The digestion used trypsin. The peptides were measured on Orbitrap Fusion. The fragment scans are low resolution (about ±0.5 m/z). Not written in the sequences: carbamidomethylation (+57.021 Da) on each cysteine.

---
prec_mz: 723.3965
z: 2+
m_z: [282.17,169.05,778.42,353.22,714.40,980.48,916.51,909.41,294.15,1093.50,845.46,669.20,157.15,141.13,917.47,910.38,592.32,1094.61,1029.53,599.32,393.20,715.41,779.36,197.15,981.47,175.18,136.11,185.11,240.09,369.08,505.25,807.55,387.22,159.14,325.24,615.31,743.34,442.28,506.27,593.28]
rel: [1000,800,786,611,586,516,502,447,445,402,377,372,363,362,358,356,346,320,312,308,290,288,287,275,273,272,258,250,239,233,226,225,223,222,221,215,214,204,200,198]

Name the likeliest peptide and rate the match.
LAPALAMGNTLVM[+15.9949]K - very strong, 99%

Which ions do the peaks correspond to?
157.15  a2
185.11  b2
282.17  b3
294.15  y2
325.24  a4
353.22  b4
393.20  y3
506.27  y4
714.40  prec-18^2+
778.42  y7
779.36  y7 13C
909.41  y8
980.48  y9
981.47  y9 13C
1093.50  y10
1094.61  y10 13C

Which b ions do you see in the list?
b2, b3 and b4.

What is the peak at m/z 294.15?
The signal at m/z 294.15 corresponds to y2, namely the last 2 residues (MK), charge 1+.